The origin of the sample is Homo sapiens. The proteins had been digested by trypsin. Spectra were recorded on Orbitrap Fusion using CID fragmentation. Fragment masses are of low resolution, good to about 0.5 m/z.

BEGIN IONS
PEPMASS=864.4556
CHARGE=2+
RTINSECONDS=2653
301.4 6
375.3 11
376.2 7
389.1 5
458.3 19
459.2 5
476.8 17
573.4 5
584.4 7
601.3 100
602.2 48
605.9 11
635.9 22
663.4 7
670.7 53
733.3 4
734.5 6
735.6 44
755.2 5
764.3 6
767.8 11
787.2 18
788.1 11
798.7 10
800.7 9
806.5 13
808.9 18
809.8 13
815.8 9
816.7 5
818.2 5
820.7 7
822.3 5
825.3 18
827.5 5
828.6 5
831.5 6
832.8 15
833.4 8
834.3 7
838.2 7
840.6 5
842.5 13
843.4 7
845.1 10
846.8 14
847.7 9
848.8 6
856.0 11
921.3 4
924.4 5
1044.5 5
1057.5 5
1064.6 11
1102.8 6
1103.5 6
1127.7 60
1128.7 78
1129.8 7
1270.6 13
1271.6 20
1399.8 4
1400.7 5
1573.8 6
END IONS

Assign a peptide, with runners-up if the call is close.
1) [TMT6plex]-VEPASEK[Acetyl]DPESLR, probability 0.95

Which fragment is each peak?
601.3,y5
1127.7,b8
602.2,y5 iso1
635.9,y11²⁺
458.3,b2
842.5,b6
1270.6,y11
375.3,y3
843.4,b6 iso1
584.4,y5-NH3
301.4,a1
459.2,b2 iso1
1399.8,y12

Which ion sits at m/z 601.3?
The identity of the m/z 601.3 peak is y5: the last 5 residues (PESLR), charge 1+.

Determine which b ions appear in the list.
b2, b6 and b8.

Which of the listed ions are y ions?
y3, y5, y11 and y12.